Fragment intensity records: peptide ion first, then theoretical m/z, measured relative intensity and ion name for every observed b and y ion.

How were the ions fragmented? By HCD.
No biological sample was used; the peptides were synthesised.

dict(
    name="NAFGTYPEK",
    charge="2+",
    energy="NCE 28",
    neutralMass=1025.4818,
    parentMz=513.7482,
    ions=[(147.113, 5, "y(1)"), (186.087, 41, "b(2)"), (276.155, 2, "y(2)"), (333.156, 20, "b(3)"), (373.208, 43, "y(3)"), (390.177, 1, "b(4)"), (421.208, 7, "y(7)++"), (536.271, 10, "y(4)"), (637.319, 7, "y(5)"), (694.341, 71, "y(6)"), (841.409, 100, "y(7)"), (912.446, 7, "y(8)")]
)

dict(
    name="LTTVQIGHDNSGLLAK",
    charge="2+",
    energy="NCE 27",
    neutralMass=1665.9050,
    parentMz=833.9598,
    ions=[(147.113, 13, "y(1)"), (218.150, 33, "y(2)"), (316.187, 13, "b(3)"), (331.234, 20, "y(3)"), (415.255, 13, "b(4)"), (543.314, 20, "b(5)"), (612.304, 7, "b(12)++"), (626.836, 13, "y(12)++"), (656.398, 13, "b(6)"), (668.846, 13, "b(13)++"), (676.370, 20, "y(13)++"), (702.414, 13, "y(7)"), (726.894, 40, "y(14)++"), (777.418, 20, "y(15)++"), (817.441, 20, "y(8)"), (850.478, 7, "b(8)"), (954.500, 27, "y(9)"), (1011.522, 100, "y(10)"), (1124.606, 40, "y(11)"), (1223.601, 7, "b(12)"), (1252.664, 27, "y(12)"), (1336.686, 20, "b(13)"), (1449.770, 20, "b(14)"), (1520.807, 13, "b(15)")]
)

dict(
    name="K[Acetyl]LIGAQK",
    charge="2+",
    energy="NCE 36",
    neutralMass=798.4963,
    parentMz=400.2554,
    ions=[(147.113, 53, "y(1)"), (275.171, 31, "y(2)"), (284.197, 62, "b(2)"), (346.208, 28, "y(3)"), (397.281, 13, "b(3)"), (403.230, 100, "y(4)"), (516.314, 83, "y(5)"), (629.398, 31, "y(6)")]
)

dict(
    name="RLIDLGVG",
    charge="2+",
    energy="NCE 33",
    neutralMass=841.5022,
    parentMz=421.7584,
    ions=[(175.108, 5, "y(2)"), (383.277, 2, "b(3)"), (498.303, 35, "b(4)"), (611.388, 7, "b(5)"), (668.409, 100, "b(6)")]
)

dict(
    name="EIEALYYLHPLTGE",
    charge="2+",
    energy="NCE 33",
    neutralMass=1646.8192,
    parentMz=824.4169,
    ions=[(148.060, 14, "y(1)"), (205.082, 12, "y(2)"), (243.134, 57, "b(2)"), (306.130, 21, "y(3)"), (372.177, 46, "b(3)"), (419.214, 3, "y(4)"), (443.214, 50, "b(4)"), (516.266, 100, "y(5)"), (556.298, 10, "b(5)"), (653.325, 36, "y(6)"), (719.361, 3, "b(6)"), (766.409, 15, "y(7)"), (882.424, 3, "b(7)"), (929.473, 33, "y(8)"), (1092.536, 55, "y(9)"), (1132.567, 2, "b(9)"), (1205.620, 20, "y(10)"), (1276.657, 17, "y(11)"), (1342.704, 1, "b(11)"), (1405.700, 16, "y(12)")]
)

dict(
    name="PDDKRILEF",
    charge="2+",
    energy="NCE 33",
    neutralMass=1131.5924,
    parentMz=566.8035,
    ions=[(166.086, 100, "y(1)"), (213.087, 10, "b(2)"), (295.129, 12, "y(2)"), (363.201, 15, "b(6)++"), (419.743, 31, "b(7)++"), (484.264, 19, "b(8)++"), (612.310, 50, "b(5)"), (725.394, 64, "b(6)"), (838.478, 54, "b(7)"), (967.521, 14, "b(8)")]
)

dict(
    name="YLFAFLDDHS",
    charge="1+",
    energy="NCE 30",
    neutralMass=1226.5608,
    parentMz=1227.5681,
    ions=[(243.109, 92, "y(2)"), (277.155, 96, "b(2)"), (358.136, 74, "y(3)"), (424.223, 100, "b(3)"), (473.163, 98, "y(4)"), (495.260, 76, "b(4)"), (586.247, 96, "y(5)"), (642.329, 34, "b(5)"), (733.315, 87, "y(6)"), (755.413, 12, "b(6)"), (804.352, 48, "y(7)"), (870.440, 8, "b(7)"), (951.421, 58, "y(8)"), (985.467, 22, "b(8)"), (1064.505, 11, "y(9)"), (1122.526, 42, "b(9)")]
)

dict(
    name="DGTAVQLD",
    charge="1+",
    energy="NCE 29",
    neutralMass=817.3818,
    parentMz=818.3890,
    ions=[(134.045, 18, "y(1)"), (274.103, 17, "b(3)"), (345.140, 83, "b(4)"), (375.187, 94, "y(3)"), (444.209, 100, "b(5)"), (474.256, 25, "y(4)"), (572.267, 89, "b(6)"), (685.352, 93, "b(7)")]
)

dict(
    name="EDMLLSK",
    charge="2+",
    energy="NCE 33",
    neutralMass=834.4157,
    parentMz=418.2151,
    ions=[(147.113, 42, "y(1)"), (234.145, 100, "y(2)"), (245.077, 10, "b(2)"), (347.229, 69, "y(3)"), (376.117, 2, "b(3)"), (460.313, 38, "y(4)"), (591.353, 16, "y(5)"), (706.380, 7, "y(6)")]
)